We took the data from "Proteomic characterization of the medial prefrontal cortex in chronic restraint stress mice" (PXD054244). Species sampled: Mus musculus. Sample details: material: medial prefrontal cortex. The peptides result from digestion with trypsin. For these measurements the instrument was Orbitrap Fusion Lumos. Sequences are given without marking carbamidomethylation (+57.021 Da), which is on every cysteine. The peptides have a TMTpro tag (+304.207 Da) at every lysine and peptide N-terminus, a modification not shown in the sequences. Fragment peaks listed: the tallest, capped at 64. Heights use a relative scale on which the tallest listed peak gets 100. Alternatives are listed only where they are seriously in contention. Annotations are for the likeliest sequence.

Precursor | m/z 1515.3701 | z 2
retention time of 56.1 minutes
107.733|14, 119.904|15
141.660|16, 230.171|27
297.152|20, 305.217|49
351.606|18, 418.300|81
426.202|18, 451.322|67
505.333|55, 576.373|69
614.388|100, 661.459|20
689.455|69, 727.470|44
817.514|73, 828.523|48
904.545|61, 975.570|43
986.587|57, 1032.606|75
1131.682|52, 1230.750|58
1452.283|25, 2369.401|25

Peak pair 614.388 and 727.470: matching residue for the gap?
The gap amounts to 113.082; the matching residue is leucine or isoleucine (L/I) at residue mass 113.084.

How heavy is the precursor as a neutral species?
It comes to 3028.726 Da, via (m/z − 1.00728) × 2.

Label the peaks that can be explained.
  614.39 y(2)
  418.30 b(1)
  1032.61 b(8)
  817.51 b(5)
  576.37 b(3)
  689.46 b(4)
  451.32 y(1)
  904.55 b(6)
  1230.75 b(10)
  986.59 y(6)
  505.33 b(2)
  1131.68 b(9)
  305.22 tag ion
  828.52 y(4)
  727.47 y(3)
  661.46 a(4)

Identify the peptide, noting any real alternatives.
- ISALQSAGVVVSMSPAQLGTTIYK	secure

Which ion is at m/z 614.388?
The peak at m/z 614.388 belongs to y(2), i.e. the last 2 residues (YK), charge 1+.